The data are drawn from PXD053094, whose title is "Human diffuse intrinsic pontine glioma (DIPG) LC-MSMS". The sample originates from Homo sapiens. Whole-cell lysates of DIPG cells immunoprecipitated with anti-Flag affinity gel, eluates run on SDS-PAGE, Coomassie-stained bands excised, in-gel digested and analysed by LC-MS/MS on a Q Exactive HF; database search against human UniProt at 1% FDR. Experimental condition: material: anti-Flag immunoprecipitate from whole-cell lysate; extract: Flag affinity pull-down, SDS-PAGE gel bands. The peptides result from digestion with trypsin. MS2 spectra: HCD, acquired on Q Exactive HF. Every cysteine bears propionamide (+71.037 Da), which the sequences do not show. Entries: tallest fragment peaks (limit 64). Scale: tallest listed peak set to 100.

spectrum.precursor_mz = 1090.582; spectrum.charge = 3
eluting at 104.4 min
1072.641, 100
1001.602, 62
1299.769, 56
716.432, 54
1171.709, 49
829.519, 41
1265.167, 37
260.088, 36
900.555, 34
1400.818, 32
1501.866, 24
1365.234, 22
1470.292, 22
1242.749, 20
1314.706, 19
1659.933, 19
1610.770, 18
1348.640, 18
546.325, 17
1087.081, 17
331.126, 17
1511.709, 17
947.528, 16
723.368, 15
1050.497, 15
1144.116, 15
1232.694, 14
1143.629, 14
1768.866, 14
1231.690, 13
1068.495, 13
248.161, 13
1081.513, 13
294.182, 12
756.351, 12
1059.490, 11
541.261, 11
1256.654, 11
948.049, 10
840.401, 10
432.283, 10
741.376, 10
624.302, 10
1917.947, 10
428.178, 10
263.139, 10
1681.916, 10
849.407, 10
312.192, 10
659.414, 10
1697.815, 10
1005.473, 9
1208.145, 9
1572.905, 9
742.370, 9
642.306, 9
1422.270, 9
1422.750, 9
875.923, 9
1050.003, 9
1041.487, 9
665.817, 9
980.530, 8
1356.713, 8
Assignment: not identified